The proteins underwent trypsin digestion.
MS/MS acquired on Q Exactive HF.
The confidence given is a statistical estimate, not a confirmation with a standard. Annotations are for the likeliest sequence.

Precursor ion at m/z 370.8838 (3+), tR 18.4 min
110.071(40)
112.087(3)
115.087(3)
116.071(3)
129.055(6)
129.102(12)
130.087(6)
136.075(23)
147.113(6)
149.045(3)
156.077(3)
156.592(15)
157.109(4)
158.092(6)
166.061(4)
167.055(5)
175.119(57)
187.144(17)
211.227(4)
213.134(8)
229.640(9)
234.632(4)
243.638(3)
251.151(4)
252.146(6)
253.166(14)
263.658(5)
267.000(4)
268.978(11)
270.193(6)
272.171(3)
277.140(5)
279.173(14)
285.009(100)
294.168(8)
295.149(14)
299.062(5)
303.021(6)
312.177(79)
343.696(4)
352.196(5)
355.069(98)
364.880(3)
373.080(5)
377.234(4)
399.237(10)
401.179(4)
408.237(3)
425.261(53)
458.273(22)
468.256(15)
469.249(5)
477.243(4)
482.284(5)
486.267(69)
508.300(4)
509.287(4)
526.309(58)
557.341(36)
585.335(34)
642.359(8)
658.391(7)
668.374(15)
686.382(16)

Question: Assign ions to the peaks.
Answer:
| m/z | ion |
|---|---|
| 175.119 | y1 +R |
| 312.177 | y2 +H |
| 156.592 | y2 2+ |
| 425.261 | y3 +I |
| 213.134 | y3 2+ |
| 526.309 | y4 +T |
| 263.658 | y4 2+ |
| 270.193 | b2 +IR |
| 399.237 | b3 +E |
| 486.267 | b4 +S |
| 243.638 | b4 2+ |
| 585.335 | b5 +V |
| 686.382 | b6 +T |
| 343.696 | b6 2+ |
| 157.109 | y1-H2O |
| 158.092 | y1-NH3 |
| 294.168 | y2-H2O |
| 295.149 | y2-NH3 |
| 408.237 | y3-NH3 |
| 508.300 | y4-H2O |
| 509.287 | y4-NH3 |
| 253.166 | b2-NH3 |
| 468.256 | b4-H2O |
| 234.632 | b4-H2O 2+ |
| 668.374 | b6-H2O |
| 458.273 | a4 |
| 557.341 | a5 |
| 658.391 | a6 |
| 364.880 | precursor-H2O 3+ |
| 251.151 | int. IH |
| 352.196 | int. TIH |
| 110.071 | imm. H |
| 112.087 | imm. R-NH3 |

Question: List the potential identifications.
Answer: IRESVTIHR
How sure: 99%

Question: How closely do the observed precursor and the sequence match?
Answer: The deviation from the calculated m/z of 370.8841 is -0.9 ppm.

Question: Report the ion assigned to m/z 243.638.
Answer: The identity of the m/z 243.638 peak is b4 2+: the first 4 residues (IRES), charge 2+.